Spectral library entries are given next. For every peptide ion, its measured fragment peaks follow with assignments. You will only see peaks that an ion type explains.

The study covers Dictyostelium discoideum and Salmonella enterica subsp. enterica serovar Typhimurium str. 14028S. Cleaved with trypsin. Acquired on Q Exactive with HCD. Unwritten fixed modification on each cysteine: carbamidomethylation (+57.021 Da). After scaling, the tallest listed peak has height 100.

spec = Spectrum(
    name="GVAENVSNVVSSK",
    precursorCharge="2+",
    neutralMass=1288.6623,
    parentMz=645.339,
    mz_array=[102.0553, 129.1023, 130.0863, 143.1176, 147.1128, 157.0970, 171.1124, 173.0921, 186.1232, 201.0868, 202.0820, 214.1190, 228.1340, 234.1449, 244.0927, 301.1506, 315.1298, 321.1765, 329.1814, 357.1752, 400.2180, 414.1962, 420.2444, 454.1895, 519.3135, 553.2647, 570.2827, 616.3325, 633.3572, 720.3881, 819.4577, 916.4645, 933.4997, 1045.5054, 1062.5389, 1116.5559, 1133.5751],
    intensity_array=[6, 84, 5, 5, 15, 56, 4, 19, 12, 33, 4, 8, 37, 13, 6, 13, 17, 50, 6, 6, 9, 7, 29, 10, 11, 7, 4, 6, 15, 100, 34, 5, 43, 5, 21, 3, 20],
    label=["immonium E", "a2", "y1-17", "int VA-28", "y1", "b2", "int VA", "int AE-28", "int NV-28", "int AE", "int SN", "int NV", "b3", "y2", "int EN", "int NVS", "int AEN", "y3", "a4", "b4", "int VSNV", "int VAEN", "y4", "b5-17", "y5", "b6-17", "b6", "y6-17", "y6", "y7", "y8", "y9-17", "y9", "y10-17", "y10", "y11-17", "y11"]
)
Reliability: 99%

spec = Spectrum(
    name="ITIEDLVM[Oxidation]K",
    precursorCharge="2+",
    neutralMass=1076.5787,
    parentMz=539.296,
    mz_array=[102.0552, 129.1020, 130.0859, 147.1121, 187.1435, 197.1280, 215.1383, 229.1178, 230.1493, 243.1328, 276.1360, 294.1469, 310.2121, 328.1863, 329.2182, 358.1594, 360.1948, 393.2152, 432.2273, 457.2279, 459.2056, 471.2425, 506.2979, 554.2800, 557.3282, 572.2893, 621.3247, 686.3688, 732.3558, 750.3678, 799.4523, 863.4503, 900.4992, 964.4988],
    intensity_array=[2, 11, 4, 8, 100, 22, 58, 5, 11, 11, 6, 44, 10, 4, 7, 16, 2, 18, 5, 6, 2, 6, 15, 5, 11, 2, 23, 23, 8, 46, 39, 42, 26, 30],
    label=["immonium E", "y1-18", "y1-17", "y1", "a2", "b2-18", "b2", "int DL", "y2-64", "int IE", "y2-18", "y2", "b3-18", "int DLV", "y3-64", "int IED", "int LVM[Oxidation]", "y3", "y7^2", "int EDLV", "int TIED", "int IEDL", "y4", "b5-18", "y5-64", "b5", "y5", "y6-64", "y6-18", "y6", "y7-64", "y7", "y8-64", "y8"]
)
Reliability: 99%

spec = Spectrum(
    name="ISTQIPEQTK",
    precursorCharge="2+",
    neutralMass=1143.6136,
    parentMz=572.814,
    mz_array=[101.0709, 129.1018, 147.1125, 173.1282, 201.1226, 212.1021, 230.1123, 248.1593, 284.1573, 301.6609, 317.1430, 355.1599, 430.2287, 602.3132, 715.3985, 843.4551, 944.5040],
    intensity_array=[17, 16, 18, 13, 14, 13, 23, 5, 4, 4, 4, 8, 7, 100, 26, 5, 7],
    label=["immonium Q", "y1-18", "y1", "a2", "b2", "int TQ-18", "int TQ", "y2", "b3-18", "y5^2", "int STQ", "int PEQ", "b4", "y5", "y6", "y7", "y8"]
)
Reliability: 99%

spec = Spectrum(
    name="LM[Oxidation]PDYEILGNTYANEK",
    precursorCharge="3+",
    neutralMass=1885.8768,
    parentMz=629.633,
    mz_array=[102.0546, 129.1017, 130.0858, 136.0750, 147.1120, 187.0857, 258.1429, 261.1255, 273.1178, 373.1698, 376.1489, 390.1976, 461.2338, 505.1898, 572.2666, 618.2703, 624.2958, 636.2639, 701.3069, 725.3404, 731.3535, 765.3057, 814.3920, 839.3856, 878.3902, 896.4052, 1009.4922],
    intensity_array=[23, 36, 25, 76, 41, 14, 18, 39, 15, 14, 39, 41, 66, 100, 15, 38, 60, 19, 30, 31, 19, 63, 22, 30, 57, 99, 30],
    label=["immonium E", "y1-18", "y1-17", "immonium Y", "y1", "y3-17^2", "y2-18", "b2", "int GNT", "y3-17", "int PDY", "y3", "y4", "int PDYE", "b5-64", "int PDYEI", "y5", "b5", "b6-64", "y6", "int PDYEIL", "b6", "b7-64", "y7", "b7", "y8", "y9"]
)
Reliability: 99%

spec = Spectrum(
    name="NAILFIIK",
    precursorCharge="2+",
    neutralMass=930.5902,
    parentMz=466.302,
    mz_array=[120.0806, 129.1019, 130.0860, 147.1122, 158.0918, 169.0604, 186.0868, 199.1797, 227.1751, 233.1643, 260.1957, 261.1587, 282.1433, 299.1699, 373.2797, 374.2419, 487.3245, 520.3474, 633.4307, 746.5121],
    intensity_array=[26, 28, 23, 47, 100, 10, 54, 7, 21, 9, 41, 57, 10, 19, 29, 67, 18, 42, 69, 35],
    label=["immonium F", "y1-18", "y1-17", "y1", "a2", "b2-17", "b2", "int IL-28", "int IL", "int LF-28", "y2", "int LF", "b3-17", "b3", "y3", "int ILF", "int ILFI", "y4", "y5", "y6"]
)
Reliability: 99%